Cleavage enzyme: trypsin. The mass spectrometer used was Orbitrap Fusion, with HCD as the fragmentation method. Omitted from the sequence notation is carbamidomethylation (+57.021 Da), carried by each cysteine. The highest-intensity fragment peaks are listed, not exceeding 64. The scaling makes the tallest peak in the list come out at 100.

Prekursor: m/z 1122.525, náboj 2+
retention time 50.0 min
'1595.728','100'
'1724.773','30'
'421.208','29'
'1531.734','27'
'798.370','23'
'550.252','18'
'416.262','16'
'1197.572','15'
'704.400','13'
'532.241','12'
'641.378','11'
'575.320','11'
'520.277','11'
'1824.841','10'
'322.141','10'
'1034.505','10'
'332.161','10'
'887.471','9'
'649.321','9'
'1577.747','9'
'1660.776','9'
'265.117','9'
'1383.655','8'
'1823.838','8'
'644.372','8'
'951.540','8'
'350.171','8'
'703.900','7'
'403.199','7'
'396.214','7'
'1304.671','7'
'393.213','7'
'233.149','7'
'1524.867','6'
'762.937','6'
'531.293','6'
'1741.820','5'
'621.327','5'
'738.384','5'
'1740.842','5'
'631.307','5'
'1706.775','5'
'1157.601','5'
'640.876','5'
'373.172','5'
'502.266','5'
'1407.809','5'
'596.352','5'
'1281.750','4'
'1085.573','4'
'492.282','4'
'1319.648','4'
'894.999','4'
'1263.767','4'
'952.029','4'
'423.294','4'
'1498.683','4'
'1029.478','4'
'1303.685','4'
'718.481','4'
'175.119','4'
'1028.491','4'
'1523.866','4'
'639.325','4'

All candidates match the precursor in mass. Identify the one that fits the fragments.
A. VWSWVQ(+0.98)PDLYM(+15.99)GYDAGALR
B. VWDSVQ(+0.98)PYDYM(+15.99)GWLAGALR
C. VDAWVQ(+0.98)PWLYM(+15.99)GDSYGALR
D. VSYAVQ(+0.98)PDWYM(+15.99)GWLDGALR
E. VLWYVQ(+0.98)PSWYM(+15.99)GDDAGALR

It's D: VSYAVQ(+0.98)PDWYM(+15.99)GWLDGALR.

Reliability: 0.99
Fragment matches: 175.119 [y1], 416.262 [y4], 531.293 [y5], 644.372 [y6], 887.471 [y8], 1034.505 [y9], 1197.572 [y10], 1383.655 [y11], 1498.683 [y12], 1595.728 [y13], 798.370 [y13++], 1724.773 [y14], 1823.838 [y15], 1029.478 [y17++], 350.171 [b3], 421.208 [b4], 520.277 [b5], 649.321 [b6], 1319.648 [y11-CH4SO], 1531.734 [y13-CH4SO], 1660.776 [y14-CH4SO], 1706.775 [y14-H2O], 332.161 [b3-H2O], 403.199 [b4-H2O], 502.266 [b5-H2O], 631.307 [b6-H2O], 393.213 [a4], 492.282 [a5], 621.327 [a6], 322.141 [int. SYA], 1824.841 [y15 13C]